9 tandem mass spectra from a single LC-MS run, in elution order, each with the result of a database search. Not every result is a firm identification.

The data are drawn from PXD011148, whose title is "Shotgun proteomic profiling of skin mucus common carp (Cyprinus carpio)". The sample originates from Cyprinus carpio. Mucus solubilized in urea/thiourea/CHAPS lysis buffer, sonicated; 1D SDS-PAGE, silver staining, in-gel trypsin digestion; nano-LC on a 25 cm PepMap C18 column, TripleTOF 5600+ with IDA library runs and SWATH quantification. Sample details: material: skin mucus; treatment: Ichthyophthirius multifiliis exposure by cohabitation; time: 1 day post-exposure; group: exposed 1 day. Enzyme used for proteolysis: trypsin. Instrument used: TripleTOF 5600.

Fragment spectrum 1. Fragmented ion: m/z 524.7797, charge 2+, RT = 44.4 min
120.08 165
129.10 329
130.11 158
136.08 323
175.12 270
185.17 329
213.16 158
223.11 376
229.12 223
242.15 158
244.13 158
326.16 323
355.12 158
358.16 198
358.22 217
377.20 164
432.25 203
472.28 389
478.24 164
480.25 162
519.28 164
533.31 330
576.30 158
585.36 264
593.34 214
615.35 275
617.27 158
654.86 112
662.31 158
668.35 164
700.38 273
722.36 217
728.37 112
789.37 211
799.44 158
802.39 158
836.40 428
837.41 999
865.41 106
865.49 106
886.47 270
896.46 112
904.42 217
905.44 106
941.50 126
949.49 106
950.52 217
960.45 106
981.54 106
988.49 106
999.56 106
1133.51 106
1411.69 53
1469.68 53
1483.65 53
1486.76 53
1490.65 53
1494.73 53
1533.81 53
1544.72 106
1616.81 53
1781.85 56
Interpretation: unassigned
Precursor neutral mass: 1047.545 Da

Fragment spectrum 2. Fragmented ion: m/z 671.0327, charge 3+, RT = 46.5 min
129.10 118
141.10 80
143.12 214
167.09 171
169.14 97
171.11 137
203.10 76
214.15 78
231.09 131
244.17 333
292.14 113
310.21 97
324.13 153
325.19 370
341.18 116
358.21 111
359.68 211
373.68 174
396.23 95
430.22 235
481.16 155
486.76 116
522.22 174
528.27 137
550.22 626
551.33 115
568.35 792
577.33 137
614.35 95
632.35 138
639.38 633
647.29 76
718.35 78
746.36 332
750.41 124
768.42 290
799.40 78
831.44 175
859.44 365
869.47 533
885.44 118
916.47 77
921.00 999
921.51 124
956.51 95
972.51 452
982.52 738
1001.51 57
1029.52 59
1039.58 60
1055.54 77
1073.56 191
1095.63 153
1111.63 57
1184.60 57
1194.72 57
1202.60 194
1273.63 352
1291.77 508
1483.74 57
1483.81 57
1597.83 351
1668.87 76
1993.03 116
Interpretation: DTRVGPARVSLLQENMPK
ID confidence: very low, 25%
Precursor neutral mass: 2010.076 Da
What each peak is: 129.10 [y1-H2O]; 244.17 [y2]; 373.68 [y6++]; 430.22 [y7++]; 486.76 [y8++]; 746.36 [y6]; 859.44 [y7]; 972.51 [y8]; 1039.58 [b10]

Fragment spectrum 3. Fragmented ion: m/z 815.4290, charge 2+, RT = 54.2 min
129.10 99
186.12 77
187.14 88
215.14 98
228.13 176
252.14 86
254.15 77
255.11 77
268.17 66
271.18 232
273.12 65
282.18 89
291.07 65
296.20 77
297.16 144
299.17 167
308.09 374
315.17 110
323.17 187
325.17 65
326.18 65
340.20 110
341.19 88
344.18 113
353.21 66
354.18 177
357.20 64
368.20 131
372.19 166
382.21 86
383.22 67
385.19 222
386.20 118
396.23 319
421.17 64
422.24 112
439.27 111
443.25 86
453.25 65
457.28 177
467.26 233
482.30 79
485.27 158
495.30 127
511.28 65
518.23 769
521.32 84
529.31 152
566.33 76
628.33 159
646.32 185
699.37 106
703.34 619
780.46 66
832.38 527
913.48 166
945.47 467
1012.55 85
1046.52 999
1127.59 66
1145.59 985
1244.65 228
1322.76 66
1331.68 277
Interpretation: none found
Precursor neutral mass: 1628.843 Da

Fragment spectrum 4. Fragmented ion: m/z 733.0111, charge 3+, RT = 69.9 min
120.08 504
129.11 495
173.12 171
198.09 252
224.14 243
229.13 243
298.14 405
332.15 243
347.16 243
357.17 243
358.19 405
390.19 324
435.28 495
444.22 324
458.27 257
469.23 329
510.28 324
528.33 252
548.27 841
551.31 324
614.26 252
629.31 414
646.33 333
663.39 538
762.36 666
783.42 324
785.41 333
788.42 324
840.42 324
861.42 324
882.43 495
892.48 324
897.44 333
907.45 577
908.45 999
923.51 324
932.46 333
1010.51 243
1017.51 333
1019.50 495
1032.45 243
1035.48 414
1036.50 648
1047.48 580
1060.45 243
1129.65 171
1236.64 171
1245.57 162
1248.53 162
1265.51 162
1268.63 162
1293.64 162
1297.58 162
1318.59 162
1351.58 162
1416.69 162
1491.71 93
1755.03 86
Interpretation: not identified
Precursor neutral mass: 2196.011 Da

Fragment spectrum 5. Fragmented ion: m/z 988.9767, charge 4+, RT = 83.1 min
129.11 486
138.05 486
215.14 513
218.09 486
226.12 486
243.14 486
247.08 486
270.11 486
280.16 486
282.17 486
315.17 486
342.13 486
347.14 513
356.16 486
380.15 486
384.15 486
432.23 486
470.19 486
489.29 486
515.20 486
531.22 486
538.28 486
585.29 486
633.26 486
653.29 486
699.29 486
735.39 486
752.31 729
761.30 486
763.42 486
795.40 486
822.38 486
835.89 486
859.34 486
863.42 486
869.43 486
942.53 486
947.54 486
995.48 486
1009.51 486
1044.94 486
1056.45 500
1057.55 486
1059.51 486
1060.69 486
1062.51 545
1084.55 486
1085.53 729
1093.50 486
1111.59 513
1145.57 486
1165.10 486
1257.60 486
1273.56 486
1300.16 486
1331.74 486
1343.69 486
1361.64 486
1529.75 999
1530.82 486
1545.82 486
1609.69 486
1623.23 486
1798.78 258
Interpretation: unassigned
Precursor neutral mass: 3951.878 Da

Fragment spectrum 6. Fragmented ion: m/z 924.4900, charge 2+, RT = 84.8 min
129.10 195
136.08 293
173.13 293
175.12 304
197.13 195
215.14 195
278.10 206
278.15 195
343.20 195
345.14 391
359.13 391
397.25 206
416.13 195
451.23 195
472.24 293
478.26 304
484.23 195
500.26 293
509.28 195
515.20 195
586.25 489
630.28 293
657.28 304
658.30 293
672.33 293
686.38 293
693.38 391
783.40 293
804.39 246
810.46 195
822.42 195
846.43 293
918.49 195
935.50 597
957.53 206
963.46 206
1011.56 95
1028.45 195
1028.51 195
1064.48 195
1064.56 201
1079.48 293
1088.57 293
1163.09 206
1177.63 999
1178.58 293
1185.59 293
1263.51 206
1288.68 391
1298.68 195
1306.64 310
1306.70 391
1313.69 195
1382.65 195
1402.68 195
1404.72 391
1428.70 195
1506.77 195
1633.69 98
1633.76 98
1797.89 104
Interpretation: unknown
Precursor neutral mass: 1846.965 Da

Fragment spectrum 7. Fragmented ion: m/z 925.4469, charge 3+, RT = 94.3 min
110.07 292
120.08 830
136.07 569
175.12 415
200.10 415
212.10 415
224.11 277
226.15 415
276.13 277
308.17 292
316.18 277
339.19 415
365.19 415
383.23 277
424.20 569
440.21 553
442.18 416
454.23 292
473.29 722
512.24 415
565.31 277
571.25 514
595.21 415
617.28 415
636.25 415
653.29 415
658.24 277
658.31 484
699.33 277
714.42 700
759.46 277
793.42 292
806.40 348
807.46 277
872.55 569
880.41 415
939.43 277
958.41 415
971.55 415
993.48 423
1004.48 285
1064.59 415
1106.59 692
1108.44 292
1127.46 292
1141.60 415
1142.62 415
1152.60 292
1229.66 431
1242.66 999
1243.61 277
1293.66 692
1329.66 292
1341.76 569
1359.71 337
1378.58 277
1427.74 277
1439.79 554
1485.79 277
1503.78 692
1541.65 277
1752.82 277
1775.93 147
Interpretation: unknown
Precursor neutral mass: 2773.319 Da

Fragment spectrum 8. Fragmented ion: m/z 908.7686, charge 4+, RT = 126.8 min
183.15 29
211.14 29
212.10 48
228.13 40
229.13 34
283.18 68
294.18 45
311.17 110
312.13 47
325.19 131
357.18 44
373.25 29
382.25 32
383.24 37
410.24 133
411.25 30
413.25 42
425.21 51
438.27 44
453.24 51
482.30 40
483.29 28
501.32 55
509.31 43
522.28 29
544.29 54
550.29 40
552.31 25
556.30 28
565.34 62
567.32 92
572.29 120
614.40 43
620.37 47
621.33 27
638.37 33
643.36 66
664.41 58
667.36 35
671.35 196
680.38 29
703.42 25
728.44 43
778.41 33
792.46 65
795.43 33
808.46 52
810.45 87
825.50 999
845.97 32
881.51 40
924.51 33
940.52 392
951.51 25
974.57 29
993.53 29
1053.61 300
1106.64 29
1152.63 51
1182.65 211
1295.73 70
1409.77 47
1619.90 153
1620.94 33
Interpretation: not identified
Precursor neutral mass: 3631.045 Da

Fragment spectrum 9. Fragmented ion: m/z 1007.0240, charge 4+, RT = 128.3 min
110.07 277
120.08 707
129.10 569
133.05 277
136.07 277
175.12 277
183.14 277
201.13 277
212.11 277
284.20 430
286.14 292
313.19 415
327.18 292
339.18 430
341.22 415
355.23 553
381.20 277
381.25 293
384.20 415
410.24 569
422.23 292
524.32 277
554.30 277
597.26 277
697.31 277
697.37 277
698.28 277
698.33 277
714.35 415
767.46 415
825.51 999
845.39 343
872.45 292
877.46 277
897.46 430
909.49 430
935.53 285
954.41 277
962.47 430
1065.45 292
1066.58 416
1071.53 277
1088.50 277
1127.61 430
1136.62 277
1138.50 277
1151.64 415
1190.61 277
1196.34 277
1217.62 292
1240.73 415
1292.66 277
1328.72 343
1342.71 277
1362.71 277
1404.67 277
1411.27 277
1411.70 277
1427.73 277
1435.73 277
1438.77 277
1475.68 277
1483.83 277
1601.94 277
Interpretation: no reliable match
Precursor neutral mass: 4024.067 Da